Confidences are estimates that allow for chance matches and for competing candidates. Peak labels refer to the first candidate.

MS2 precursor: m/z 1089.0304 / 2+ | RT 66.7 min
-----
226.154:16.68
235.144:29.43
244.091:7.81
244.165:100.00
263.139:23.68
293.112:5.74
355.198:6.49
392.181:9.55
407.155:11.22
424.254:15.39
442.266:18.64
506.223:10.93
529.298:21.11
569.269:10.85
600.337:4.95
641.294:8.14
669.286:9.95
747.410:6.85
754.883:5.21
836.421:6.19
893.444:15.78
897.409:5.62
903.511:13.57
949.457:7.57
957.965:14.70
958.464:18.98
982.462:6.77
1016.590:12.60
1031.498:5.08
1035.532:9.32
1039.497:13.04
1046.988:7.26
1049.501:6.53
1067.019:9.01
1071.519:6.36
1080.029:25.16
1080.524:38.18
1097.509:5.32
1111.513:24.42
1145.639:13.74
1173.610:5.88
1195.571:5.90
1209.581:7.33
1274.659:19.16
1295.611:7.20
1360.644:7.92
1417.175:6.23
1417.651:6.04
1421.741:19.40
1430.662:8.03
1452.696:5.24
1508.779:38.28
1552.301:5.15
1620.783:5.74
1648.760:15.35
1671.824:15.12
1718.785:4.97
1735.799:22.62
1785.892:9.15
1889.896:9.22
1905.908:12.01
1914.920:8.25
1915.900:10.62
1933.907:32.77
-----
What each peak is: {"y2": 244.165, "y4": 442.266, "y5": 529.298, "y6": 600.337, "y7": 747.410, "y8": 903.511, "y9": 1016.590, "y10": 1145.639, "y11": 1274.659, "y12": 1421.741, "y13": 1508.779, "y13^2+": 754.883, "y14": 1671.824, "y14^2+": 836.421, "y15": 1785.892, "y15^2+": 893.444, "y16": 1914.920, "y16^2+": 957.965, "y17^2+": 1039.497, "b2": 263.139, "b3": 392.181, "b4": 506.223, "b5": 669.286, "b11": 1430.662, "b13": 1648.760, "b14": 1735.799, "b16": 1933.907, "y2-18": 226.154, "y4-18": 424.254, "y16-17^2+": 949.457, "b14-17": 1718.785, "b16-18": 1915.900, "a2": 235.144, "a5": 641.294, "a16": 1905.908, "prec-18^2+": 1080.029, "prec-17^2+": 1080.524, "int. EN": 244.091, "int. YE": 293.112, "int. YEN": 407.155, "y16^2+ iso1": 958.464}
Peptide: VYENYSFEELRFASPTPK
Estimated confidence: 99%
Modified residues: none; Precursor error: -0.7 ppm; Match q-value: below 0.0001; From protein: E3 ubiquitin-protein ligase MYCBP2 (Mycbp2, Q7TPH6); Location: 2373-2390; Taxon: Mus musculus; Neutral mass: 2176.046 Da; Residues whose order the peaks leave open: P15-T16, P17-K18

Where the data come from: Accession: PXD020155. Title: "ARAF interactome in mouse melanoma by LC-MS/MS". The sample under study is from Mus musculus. Experimental condition: strain: NRAS-mutated mouse melanoma cells; material: cultured melanoma cells; medium: HAM F-12 with 10% fetal bovine serum; extract: anti-ARAF immunoprecipitation, on-bead tryptic digest. Enzymatic digestion was performed using trypsin. The measurements used Q Exactive HF-X as the mass spectrometer and HCD for fragmentation.